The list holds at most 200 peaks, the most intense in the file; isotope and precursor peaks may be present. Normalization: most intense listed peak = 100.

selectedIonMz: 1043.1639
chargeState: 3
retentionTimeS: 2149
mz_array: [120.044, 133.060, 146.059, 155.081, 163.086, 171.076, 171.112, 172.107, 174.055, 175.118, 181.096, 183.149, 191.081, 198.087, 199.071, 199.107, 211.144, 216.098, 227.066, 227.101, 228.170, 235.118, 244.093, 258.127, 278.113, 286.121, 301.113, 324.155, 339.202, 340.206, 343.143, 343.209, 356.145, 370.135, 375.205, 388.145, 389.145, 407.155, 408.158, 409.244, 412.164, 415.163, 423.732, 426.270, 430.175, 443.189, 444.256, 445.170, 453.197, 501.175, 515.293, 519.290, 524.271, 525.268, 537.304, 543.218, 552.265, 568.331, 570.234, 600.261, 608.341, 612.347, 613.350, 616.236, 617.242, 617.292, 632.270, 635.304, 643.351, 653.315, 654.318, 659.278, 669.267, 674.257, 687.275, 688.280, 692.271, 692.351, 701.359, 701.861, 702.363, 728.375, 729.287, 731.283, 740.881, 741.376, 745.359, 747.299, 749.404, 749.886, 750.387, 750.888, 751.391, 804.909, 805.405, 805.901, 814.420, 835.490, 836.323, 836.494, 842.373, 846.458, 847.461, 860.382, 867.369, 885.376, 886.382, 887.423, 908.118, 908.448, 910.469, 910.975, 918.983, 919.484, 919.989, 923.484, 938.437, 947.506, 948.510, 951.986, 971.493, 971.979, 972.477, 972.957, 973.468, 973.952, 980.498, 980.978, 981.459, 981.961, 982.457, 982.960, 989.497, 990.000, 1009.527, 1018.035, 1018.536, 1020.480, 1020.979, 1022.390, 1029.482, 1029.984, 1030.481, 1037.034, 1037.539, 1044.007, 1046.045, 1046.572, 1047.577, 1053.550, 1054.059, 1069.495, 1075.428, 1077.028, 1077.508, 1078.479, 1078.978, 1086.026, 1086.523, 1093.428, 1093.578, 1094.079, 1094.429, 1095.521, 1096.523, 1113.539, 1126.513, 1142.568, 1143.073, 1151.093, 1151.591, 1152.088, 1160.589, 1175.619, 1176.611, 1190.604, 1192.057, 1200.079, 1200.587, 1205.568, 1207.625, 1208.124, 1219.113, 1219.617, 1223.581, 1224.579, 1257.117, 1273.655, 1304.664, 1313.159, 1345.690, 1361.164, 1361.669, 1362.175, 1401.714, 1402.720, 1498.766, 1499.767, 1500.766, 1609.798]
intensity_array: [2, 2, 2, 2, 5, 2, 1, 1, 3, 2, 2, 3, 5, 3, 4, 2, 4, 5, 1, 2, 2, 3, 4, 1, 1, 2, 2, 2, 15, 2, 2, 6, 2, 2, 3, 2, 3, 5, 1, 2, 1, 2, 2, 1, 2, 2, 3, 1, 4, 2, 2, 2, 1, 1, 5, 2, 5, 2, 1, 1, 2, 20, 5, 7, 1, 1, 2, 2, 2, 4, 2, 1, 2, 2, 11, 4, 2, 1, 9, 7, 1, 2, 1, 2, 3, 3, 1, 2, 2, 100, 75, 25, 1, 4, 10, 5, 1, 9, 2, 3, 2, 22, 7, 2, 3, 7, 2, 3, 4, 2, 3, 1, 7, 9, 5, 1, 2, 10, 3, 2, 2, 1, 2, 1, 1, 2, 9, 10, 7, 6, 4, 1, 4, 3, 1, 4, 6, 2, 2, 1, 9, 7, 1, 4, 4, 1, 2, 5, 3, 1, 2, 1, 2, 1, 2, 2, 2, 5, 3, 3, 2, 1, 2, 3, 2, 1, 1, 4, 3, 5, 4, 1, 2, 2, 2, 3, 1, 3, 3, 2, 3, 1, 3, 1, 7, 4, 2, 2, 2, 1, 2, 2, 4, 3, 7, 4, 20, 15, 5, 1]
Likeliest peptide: ESW[Trp->Kynurenin]PGMGSGEAPTPLQPPEEVTPHPATPAR 90%
Modified residues: oxidation to kynurenine on W3; Precursor mass error: -0.6 ppm; Share of listed intensity explained: 63%; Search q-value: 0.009; Protein match: Kinesin-like protein KIF1C (KIF1C, O43896); Position in protein: 989-1018; Neutral mass: 3126.470 Da
Assignments: 155.081 (int PG), 171.112 (int PT-CO), 172.107 (y3++), 175.118 (y1+), 181.096 (int PT-H2O), 183.149 (int PL-CO), 199.071 (b2-H2O+), 199.107 (int PT), 211.144 (int PL), 227.101 (int PE), 235.118 (int PH), 278.113 (int SW[Trp->Kynurenin]), 286.121 (int PGM), 324.155 (int PPE), 339.202 (int PLQ), 340.206 (int PLQ isotope), 343.143 (int PGMG), 343.209 (y3+), 356.145 (int PEE), 375.205 (y7++), 389.145 (b3-H2O+), 407.155 (b3+), 408.158 (b3+ isotope), 409.244 (int PTPL), 423.732 (y8++), 430.175 (int PGMGS), 444.256 (y4+), 453.197 (int PPEE), 515.293 (y5+), 537.304 (int PTPLQ), 543.218 (b5-H2O+), 552.265 (int PPEEV), 612.347 (y6+), 613.350 (y6+ isotope), 653.315 (int PPEEVT), 654.318 (int PPEEVT isotope), 674.257 (b6-H2O+), 692.271 (b6+), 692.351 (y13-H2O++), 701.359 (y13++), 701.861 (y13++ isotope), 702.363 (y13++ 2nd isotope), 731.283 (b7-H2O+), 740.881 (y14-H2O++), 741.376 (y14-NH3++), 749.404 (y7+), 749.886 (y14++), 750.387 (y14++ isotope), 750.888 (y14++ 2nd isotope), 751.391 (y14++ 3rd isotope), 804.909 (y15-H2O++), 805.405 (y15-NH3++), 805.901 (y15-NH3++ isotope), 836.323 (b8+), 846.458 (y8+), 847.461 (y8+ isotope), 910.469 (y17-NH3++), 910.975 (y17-NH3++ isotope), 918.983 (y17++), 919.484 (y17++ isotope), 919.989 (y17++ 2nd isotope), 947.506 (y9+), 948.510 (y9+ isotope), 1009.527 (y19-NH3++), 1018.035 (y19++), 1018.536 (y19++ isotope), 1022.390 (b10+), 1046.572 (y10+), 1047.577 (y10+ isotope), 1053.550 (y20++), 1054.059 (y20++ isotope), 1093.428 (b11+), 1094.429 (b11+ isotope), 1175.619 (y11+), 1304.664 (y12+), 1361.164 (y27++), 1361.669 (y27++ isotope), 1362.175 (y27++ 2nd isotope), 1401.714 (y13+), 1402.720 (y13+ isotope), 1498.766 (y14+), 1499.767 (y14+ isotope), 1500.766 (y14+ 2nd isotope), 1609.798 (y15-NH3+)

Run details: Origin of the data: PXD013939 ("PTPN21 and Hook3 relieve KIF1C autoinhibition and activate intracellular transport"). The sample was taken from Homo sapiens. The sample: material: purified recombinant KIF1C-GFP; treatment: none (KIF1C alone); salt: 150 mM NaCl. Proteolysis was carried out with trypsin. The mass spectrometer used for acquisition was Orbitrap Fusion.